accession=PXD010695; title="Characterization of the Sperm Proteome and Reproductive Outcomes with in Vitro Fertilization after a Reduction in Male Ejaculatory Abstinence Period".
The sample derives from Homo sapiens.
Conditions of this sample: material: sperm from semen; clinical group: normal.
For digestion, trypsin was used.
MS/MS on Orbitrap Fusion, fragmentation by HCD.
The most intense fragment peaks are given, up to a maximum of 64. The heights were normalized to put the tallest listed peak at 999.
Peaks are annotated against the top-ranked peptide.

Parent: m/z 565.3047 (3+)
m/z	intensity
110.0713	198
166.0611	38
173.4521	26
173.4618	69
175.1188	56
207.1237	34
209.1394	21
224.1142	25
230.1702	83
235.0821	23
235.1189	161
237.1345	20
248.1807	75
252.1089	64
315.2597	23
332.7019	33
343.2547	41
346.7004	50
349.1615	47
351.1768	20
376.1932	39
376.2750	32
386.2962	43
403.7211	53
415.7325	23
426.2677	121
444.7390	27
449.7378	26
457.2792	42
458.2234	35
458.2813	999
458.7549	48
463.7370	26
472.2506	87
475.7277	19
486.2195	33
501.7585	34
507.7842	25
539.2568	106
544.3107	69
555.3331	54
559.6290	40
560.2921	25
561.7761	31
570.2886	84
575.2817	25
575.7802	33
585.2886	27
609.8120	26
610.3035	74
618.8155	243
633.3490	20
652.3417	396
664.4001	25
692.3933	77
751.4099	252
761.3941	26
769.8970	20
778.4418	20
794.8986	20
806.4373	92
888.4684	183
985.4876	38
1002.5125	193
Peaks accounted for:
m/z 110.0713: immonium H
m/z 175.1188: y1
m/z 207.1237: PH-CO internal
m/z 209.1394: HV-CO internal
m/z 224.1142: HN-CO internal
m/z 230.1702: whole tag
m/z 235.1189: PH internal
m/z 237.1345: HV internal
m/z 252.1089: HN internal
m/z 315.2597: a1
m/z 343.2547: b1
m/z 346.7004: b4 2+
m/z 349.1615: PHN internal
m/z 351.1768: NHV internal
m/z 376.1932: y3
m/z 403.7211: b5 2+
m/z 444.7390: y7 2+
m/z 458.2813: b2
m/z 463.7370: b6-NH3 2+
m/z 472.2506: b6 2+
m/z 486.2195: PHNH internal
m/z 501.7585: y8 2+
m/z 539.2568: y4
m/z 555.3331: b3
m/z 559.6290: parent-NH3 3+
m/z 561.7761: y9-NH3 2+
m/z 570.2886: y9 2+
m/z 585.2886: PHNHV internal
m/z 609.8120: y10-H2O 2+
m/z 610.3035: y10-NH3 2+
m/z 618.8155: y10 2+
m/z 652.3417: y5
m/z 664.4001: a4
m/z 692.3933: b4
m/z 751.4099: y6
m/z 778.4418: a5
m/z 806.4373: b5
m/z 888.4684: y7
m/z 985.4876: y8-NH3
m/z 1002.5125: y8
Top candidate: [TMT6plex]-LDPHNHVLYSNR
Match confidence: secure
Formula: C72[13C]4H117N22[15N]O21; From protein: Stress-induced-phosphoprotein 1 (STIP1, P31948); Location: 33-44; Species: Homo sapiens; Residues whose order the peaks leave open: S10-N11